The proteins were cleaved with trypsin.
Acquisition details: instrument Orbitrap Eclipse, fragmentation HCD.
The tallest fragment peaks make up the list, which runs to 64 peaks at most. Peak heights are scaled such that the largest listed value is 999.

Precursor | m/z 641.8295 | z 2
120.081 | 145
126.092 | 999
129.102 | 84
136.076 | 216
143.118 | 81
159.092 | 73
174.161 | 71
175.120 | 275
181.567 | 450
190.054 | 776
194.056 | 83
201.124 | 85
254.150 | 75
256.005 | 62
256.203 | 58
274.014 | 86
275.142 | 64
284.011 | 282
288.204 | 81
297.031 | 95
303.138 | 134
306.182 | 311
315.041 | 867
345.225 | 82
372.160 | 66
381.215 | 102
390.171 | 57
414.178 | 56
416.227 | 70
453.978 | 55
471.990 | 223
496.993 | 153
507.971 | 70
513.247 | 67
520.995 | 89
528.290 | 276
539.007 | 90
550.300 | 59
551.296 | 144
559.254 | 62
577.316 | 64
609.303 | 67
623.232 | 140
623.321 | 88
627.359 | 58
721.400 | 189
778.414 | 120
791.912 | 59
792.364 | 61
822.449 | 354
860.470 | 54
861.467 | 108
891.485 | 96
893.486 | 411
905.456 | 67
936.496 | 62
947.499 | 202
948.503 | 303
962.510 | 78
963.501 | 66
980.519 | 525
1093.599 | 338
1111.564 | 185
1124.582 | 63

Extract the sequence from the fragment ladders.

The 2+ precursor at m/z 641.8295 corresponds to a neutral mass of 1281.644 Da.

y ladder (C-terminus first), start = water + proton (19.018):
y1 175.120: +156.102 = R
y? 551.296: +376.176 = a stretch of undetermined residues
y? 721.400: +170.104 = a gap consistent with A + V, or G + L/I
y? 822.449: +101.049 = T
y? 893.486: +71.037 = A
y? 980.519: +87.033 = S
y? 1093.599: +113.080 = L/I
MH+ exceeds the last y ion by 189.05, corresponding to M(+15.99) with the terminal +42.01

Beginning at a proton (1.007), read the b ions from the N-terminus:
b1 190.054: +189.047 = M(+15.99) with the terminal +42.01
b2 303.138: +113.084 = L/I
b3 390.171: +87.033 = S

From these steps alone: (+42.01)-M(+15.99)LSAT[170.104 Da][376.176 Da]R. Leu and Ile weigh the same, so both are written L.

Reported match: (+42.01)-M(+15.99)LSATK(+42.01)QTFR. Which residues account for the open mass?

K(+42.01) weighs 170.106, for the gap of 170.104.
QTF weighs 376.175, for the gap of 376.176.
Calculated mass 1281.639 Da; observed 1281.644 Da.

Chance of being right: 99%
Annotated peaks: 120.081 = imm(F) | 126.092 = imm(K(ac)-NH3) | 143.118 = imm(K(ac)) | 175.120 = y_1 | 190.054 = b_1 | 275.142 = a_2 | 303.138 = b_2 | 372.160 = b_3-H2O | 390.171 = b_3 | 551.296 = y_4 | 721.400 = y_5 | 822.449 = y_6 | 893.486 = y_7 | 962.510 = y_8-H2O | 963.501 = y_8-NH3 | 980.519 = y_8 | 1093.599 = y_9